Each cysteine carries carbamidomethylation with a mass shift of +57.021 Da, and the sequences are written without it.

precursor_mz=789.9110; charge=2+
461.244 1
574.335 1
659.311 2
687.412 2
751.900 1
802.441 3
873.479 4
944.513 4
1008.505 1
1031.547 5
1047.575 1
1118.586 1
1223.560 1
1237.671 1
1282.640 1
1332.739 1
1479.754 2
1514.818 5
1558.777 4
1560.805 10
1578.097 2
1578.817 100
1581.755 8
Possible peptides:
1. VM[Oxidation]SK[hydroxyisobutyryl]SAADLISQAR 40%
Neutral mass: 1577.807 Da
Interpreted peaks: p = 1578.817 | y10 = 1031.547 | y8 = 873.479 | y9 = 944.513 | y7 = 802.441 | y6 = 687.412 | y13 = 1479.754 | y4 = 461.244 | b10 = 1118.586 | y5 = 574.335

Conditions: This one is from Mus musculus. The digest was prepared with trypsin. Mass spectrometer used: timsTOF Pro. Where isotope peaks gave a fragment's charge, it was converted to its singly charged m/z.